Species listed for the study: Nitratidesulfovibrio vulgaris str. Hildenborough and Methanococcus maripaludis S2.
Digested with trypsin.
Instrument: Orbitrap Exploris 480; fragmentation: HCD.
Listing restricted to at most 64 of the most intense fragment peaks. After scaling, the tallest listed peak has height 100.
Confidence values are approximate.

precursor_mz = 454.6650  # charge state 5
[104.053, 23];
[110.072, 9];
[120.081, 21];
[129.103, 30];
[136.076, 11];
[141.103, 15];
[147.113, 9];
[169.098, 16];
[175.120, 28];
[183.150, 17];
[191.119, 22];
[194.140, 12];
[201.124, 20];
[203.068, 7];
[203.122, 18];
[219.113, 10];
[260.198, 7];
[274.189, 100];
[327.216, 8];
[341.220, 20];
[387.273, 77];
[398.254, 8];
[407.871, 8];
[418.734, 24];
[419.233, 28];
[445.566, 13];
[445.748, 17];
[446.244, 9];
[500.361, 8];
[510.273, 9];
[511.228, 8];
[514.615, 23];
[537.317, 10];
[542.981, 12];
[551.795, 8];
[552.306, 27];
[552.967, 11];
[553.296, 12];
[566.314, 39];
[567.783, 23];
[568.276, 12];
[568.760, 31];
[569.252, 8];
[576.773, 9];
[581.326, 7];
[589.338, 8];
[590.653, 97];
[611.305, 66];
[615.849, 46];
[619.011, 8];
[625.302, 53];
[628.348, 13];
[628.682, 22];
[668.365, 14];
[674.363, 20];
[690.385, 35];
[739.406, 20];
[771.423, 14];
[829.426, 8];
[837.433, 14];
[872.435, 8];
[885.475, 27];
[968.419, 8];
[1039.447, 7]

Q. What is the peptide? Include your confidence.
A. RLGAFEYHKKPVDIDILVR 0.99

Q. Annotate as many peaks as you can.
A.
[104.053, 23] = n/a;
[110.072, 9] = H immonium;
[120.081, 21] = F immonium;
[129.103, 30] = n/a;
[136.076, 11] = Y immonium;
[141.103, 15] = n/a;
[147.113, 9] = n/a;
[169.098, 16] = n/a;
[175.120, 28] = y1;
[183.150, 17] = n/a;
[191.119, 22] = b4-NH3++;
[194.140, 12] = y3++;
[201.124, 20] = n/a;
[203.068, 7] = n/a;
[203.122, 18] = n/a;
[219.113, 10] = int AF;
[260.198, 7] = n/a;
[274.189, 100] = y2;
[327.216, 8] = b3;
[341.220, 20] = n/a;
[387.273, 77] = y3;
[398.254, 8] = b4;
[407.871, 8] = n/a;
[418.734, 24] = n/a;
[419.233, 28] = n/a;
[445.566, 13] = n/a;
[445.748, 17] = n/a;
[446.244, 9] = n/a;
[500.361, 8] = y4;
[510.273, 9] = n/a;
[511.228, 8] = n/a;
[514.615, 23] = b13+++;
[537.317, 10] = n/a;
[542.981, 12] = n/a;
[551.795, 8] = b9++;
[552.306, 27] = b14+++;
[552.967, 11] = n/a;
[553.296, 12] = n/a;
[566.314, 39] = n/a;
[567.783, 23] = n/a;
[568.276, 12] = n/a;
[568.760, 31] = n/a;
[569.252, 8] = n/a;
[576.773, 9] = n/a;
[581.326, 7] = n/a;
[589.338, 8] = n/a;
[590.653, 97] = b15+++;
[611.305, 66] = n/a;
[615.849, 46] = b10++;
[619.011, 8] = n/a;
[625.302, 53] = n/a;
[628.348, 13] = b16+++;
[628.682, 22] = b16+++ iso1;
[668.365, 14] = n/a;
[674.363, 20] = b6;
[690.385, 35] = n/a;
[739.406, 20] = n/a;
[771.423, 14] = b13++;
[829.426, 8] = n/a;
[837.433, 14] = b7;
[872.435, 8] = n/a;
[885.475, 27] = b15++;
[968.419, 8] = n/a;
[1039.447, 7] = n/a

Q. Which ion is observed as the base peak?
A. The ion observed at m/z 274.189 is y2. It represents the last 2 residues (VR), charge 1+.

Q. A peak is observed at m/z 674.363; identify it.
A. Ion b6 is the peak at m/z 674.363: the first 6 residues (RLGAFE), charge 1+.